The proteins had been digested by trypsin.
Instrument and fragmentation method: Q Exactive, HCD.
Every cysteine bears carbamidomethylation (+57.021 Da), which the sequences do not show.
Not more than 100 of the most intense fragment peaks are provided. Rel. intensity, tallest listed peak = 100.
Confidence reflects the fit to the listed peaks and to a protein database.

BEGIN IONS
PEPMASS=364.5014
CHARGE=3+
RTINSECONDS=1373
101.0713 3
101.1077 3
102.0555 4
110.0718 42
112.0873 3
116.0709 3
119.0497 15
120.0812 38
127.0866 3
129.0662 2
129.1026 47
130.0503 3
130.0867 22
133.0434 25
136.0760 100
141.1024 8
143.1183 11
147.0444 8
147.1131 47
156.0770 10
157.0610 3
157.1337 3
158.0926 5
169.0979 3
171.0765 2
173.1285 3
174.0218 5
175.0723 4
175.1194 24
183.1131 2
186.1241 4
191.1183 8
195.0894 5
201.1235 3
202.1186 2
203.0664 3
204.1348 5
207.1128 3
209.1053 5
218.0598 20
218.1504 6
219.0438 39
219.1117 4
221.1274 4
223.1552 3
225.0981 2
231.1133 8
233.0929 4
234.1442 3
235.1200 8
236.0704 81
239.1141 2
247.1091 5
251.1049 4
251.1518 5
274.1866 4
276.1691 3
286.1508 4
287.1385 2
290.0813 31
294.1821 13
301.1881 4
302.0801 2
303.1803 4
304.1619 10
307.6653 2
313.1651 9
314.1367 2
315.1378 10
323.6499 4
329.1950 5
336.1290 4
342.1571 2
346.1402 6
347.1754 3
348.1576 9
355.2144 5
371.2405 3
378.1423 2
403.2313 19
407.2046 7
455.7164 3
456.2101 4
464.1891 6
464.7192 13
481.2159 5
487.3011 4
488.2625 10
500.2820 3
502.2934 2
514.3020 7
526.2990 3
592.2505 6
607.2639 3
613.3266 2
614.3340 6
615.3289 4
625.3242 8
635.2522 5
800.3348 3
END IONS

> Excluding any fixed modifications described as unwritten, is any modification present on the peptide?
No, nothing to report.

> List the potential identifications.
YDSTHGHFK 0.98

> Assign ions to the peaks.
136.0760 Imm-Y
129.1026 y1-H2O
147.1131 y1
110.0718 Imm-H
120.0812 Imm-F
130.0867 y1-NH3
294.1821 y2
464.7192 y8²⁺
488.2625 y4
313.1651 y5²⁺
625.3242 y5
407.2046 y7²⁺
464.1891 b8-H2O²⁺
456.2101 y8-NH3²⁺
251.1049 a2
455.7164 y8-H2O²⁺
101.1077 Imm-K
276.1691 y2-H2O
342.1571 int. GHF

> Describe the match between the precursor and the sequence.
Compared with the calculated m/z (364.5017), the error amounts to -0.8 ppm.

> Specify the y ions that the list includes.
y1, y2, y4, y5, y7 and y8.

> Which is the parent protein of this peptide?
Glyceraldehyde-3-phosphate dehydrogenase (GAPDH, P00356, Gallus gallus), residues 47 to 55.

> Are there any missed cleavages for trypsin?
None.